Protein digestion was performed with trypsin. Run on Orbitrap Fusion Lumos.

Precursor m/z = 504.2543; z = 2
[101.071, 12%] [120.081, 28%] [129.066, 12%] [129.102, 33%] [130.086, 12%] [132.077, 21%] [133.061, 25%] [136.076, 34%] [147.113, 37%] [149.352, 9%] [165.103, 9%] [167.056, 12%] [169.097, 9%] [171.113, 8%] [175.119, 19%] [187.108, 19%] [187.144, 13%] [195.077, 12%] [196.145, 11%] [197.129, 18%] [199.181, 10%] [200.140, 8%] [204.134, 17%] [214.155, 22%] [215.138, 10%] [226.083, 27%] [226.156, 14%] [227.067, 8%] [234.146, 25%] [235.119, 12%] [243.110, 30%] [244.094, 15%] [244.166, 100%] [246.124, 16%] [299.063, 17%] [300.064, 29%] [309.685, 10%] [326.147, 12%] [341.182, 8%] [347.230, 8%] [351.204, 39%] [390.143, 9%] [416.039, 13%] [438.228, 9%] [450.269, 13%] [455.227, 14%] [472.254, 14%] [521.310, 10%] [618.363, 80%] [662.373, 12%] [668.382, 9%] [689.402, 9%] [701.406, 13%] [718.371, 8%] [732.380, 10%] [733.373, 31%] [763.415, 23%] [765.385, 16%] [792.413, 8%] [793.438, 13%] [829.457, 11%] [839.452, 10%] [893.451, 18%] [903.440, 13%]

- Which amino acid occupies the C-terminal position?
  It is lysine (K).

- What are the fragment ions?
  101.071 = Imm-Q, 120.081 = Imm-F, 129.102 = y1-H2O, 130.086 = y1-NH3, 147.113 = y1, 187.108 = y2-NH3, 204.134 = y2, 226.083 = b2-NH3, 243.110 = b2, 309.685 = y6++, 326.147 = b3-CH4SO, 351.204 = y3, 390.143 = b3, 450.269 = y4, 472.254 = p-CH4SO++, 521.310 = y5, 618.363 = y6, 765.385 = y7, 829.457 = y8-CH4SO, 893.451 = y8

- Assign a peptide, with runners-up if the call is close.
  NQM(+15.99)PAVFGK - 99%

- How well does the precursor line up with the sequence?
  A theoretical m/z of 504.2526 puts the error at +3.4 ppm.

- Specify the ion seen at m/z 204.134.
  The ion y2 gives the peak at m/z 204.134; it corresponds to the last 2 residues (GK), charge 1+.